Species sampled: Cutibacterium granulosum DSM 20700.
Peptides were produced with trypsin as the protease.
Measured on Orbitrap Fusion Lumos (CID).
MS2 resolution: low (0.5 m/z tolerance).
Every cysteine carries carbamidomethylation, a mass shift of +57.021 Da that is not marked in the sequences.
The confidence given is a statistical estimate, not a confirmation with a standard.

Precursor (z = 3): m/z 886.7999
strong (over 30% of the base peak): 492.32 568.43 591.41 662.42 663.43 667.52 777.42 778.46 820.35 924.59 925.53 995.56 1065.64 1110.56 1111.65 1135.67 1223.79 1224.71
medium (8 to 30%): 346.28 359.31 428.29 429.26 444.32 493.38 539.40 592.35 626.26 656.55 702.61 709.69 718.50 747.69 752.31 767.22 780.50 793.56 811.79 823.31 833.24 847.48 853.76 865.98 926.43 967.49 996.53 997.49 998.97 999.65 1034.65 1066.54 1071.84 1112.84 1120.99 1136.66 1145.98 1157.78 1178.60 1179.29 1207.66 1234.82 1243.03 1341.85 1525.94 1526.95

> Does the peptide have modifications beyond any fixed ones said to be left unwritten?
Yes. To report: oxidation on M21.

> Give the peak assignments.
y4 = 492.32, y4 isotope = 493.38, y5 = 591.41, y5 isotope = 592.35, y6 = 662.42, b6 = 667.52, b13-H2O++ = 709.69, b13++ = 718.50, y7 = 777.42, y7 isotope = 778.46, b7 = 780.50, y8 = 924.59, y9 = 995.56, b18++ = 998.97, b19++ = 1034.65, y10 = 1110.56, y10 isotope = 1111.65, b21++ = 1157.78, y11 = 1223.79, b23++ = 1243.03

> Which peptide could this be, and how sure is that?
LEKPQAIENLDAIIDAFDAVM[Oxidation]VAR
Match confidence: almost certain, 99%

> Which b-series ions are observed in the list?
b6, b7, b13, b18, b19, b21 and b23.

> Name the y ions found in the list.
y4, y5, y6, y7, y8, y9, y10 and y11.

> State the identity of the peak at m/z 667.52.
The ion at m/z 667.52 is b6, corresponding to the first 6 residues (LEKPQA), charge 1+.

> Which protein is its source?
Pyruvate kinase (L860_01990, A0A9X5LWA9), residues 205 to 228 (other genes whose proteins hold it: 1).